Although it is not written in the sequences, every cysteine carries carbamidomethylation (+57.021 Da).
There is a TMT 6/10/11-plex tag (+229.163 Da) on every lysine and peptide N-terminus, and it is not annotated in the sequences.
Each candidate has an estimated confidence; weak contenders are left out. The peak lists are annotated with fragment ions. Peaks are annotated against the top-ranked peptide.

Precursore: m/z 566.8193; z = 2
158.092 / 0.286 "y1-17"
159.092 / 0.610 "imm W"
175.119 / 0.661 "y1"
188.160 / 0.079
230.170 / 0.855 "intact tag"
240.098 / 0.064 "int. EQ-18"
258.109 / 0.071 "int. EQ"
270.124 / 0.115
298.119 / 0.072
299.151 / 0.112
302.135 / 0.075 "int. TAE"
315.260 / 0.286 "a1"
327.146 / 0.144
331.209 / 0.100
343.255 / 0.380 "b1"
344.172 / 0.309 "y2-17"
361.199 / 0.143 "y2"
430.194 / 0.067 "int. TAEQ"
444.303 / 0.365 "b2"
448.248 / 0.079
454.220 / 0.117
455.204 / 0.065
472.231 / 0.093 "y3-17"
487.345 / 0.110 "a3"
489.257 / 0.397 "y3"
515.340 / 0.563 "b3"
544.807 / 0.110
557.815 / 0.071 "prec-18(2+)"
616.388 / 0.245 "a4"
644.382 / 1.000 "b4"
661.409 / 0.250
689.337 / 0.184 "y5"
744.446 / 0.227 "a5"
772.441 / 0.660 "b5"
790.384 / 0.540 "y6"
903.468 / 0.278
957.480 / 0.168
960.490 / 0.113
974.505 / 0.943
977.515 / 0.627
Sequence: LTAEQWR
Posterior probability: 0.99
Mods: only the fixed ones; Monoisotopic mass: 1131.6239 Da; Precursor mass error: +0.1 ppm; Intensity explained: 71%; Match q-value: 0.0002; Order not shown by the fragments: none

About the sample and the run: The specimen is from Rattus norvegicus. Enzymatic digestion was performed using trypsin. Tandem mass spectra were obtained on Orbitrap Fusion by means of HCD fragmentation.